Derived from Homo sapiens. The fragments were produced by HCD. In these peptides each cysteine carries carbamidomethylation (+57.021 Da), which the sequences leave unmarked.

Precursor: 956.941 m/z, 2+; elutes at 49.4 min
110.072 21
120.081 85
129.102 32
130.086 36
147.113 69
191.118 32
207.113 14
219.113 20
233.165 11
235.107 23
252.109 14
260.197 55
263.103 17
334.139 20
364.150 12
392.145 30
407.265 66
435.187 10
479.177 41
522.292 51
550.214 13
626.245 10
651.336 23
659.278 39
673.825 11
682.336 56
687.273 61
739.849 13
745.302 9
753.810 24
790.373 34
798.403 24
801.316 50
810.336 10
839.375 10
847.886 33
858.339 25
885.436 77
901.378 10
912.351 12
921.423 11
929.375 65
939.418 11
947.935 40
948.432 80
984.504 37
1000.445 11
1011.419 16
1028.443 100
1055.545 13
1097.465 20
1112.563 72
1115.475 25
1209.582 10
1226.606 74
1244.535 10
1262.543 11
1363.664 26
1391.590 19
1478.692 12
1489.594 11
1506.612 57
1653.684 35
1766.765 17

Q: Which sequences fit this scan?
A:
1) AFDTDHNGAVSFEDFIK (confident)

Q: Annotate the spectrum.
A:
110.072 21 imm H
120.081 85 imm F
129.102 32 y1-H2O
130.086 36 y1-NH3
147.113 69 y1
191.118 32 a2
207.113 14 internal SF-CO
219.113 20 b2
233.165 11 ?
235.107 23 internal SF
252.109 14 internal HN
260.197 55 y2
263.103 17 internal FD
334.139 20 b3
364.150 12 internal FDT
392.145 30 internal FED
407.265 66 y3
435.187 10 b4
479.177 41 internal FDTD
522.292 51 y4
550.214 13 b5
626.245 10 ?
651.336 23 y5
659.278 39 a6
673.825 11 y12-NH3^2
682.336 56 y12^2
687.273 61 b6
739.849 13 y13^2
745.302 9 b14-NH3^2
753.810 24 b14^2
790.373 34 y14^2
798.403 24 y6
801.316 50 b7
810.336 10 ?
839.375 10 y15-NH3^2
847.886 33 y15^2
858.339 25 b8
885.436 77 y7
901.378 10 a9
912.351 12 b9-NH3
921.423 11 y16^2
929.375 65 b9
939.418 11 ?
947.935 40 precursor-H2O^2
948.432 80 precursor-NH3^2
984.504 37 y8
1000.445 11 a10
1011.419 16 b10-NH3
1028.443 100 b10
1055.545 13 y9
1097.465 20 b11-H2O
1112.563 72 y10
1115.475 25 b11
1209.582 10 y11-NH3
1226.606 74 y11
1244.535 10 b12-H2O
1262.543 11 b12
1363.664 26 y12
1391.590 19 b13
1478.692 12 y13
1489.594 11 b14-NH3
1506.612 57 b14
1653.684 35 b15
1766.765 17 b16

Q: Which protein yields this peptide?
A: Kv channel-interacting protein 4 (KCNIP4, Q6PIL6), residues 131 to 147.